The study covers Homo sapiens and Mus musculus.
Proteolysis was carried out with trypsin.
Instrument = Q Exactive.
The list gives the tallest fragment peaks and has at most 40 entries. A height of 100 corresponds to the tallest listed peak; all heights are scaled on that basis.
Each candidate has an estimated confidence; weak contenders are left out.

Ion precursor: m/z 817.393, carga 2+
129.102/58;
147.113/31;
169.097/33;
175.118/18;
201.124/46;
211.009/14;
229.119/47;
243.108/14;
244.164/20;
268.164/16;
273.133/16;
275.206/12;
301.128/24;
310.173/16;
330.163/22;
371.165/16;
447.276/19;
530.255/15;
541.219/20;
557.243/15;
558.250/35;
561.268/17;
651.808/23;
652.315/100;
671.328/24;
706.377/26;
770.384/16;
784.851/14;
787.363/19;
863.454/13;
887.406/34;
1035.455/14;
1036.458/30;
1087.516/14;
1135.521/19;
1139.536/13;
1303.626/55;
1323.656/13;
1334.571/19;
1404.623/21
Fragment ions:
147.113 y1 +K
244.164 y2 +P
887.406 y8
1087.516 y10 +SL
1404.623 y13 +DMA
129.102 y1-H2O
Putative peptide: TKDMASLPSESNEPK 0.90
Chemical formula: C67H112N18O27S
Calculated monoisotopic mass: 1632.7665 Da
Bond coverage: 5 of 14
From protein: SEC23-interacting protein (SEC23IP, Q9Y6Y8)
Position in protein: 732-746
Protein's organism: Homo sapiens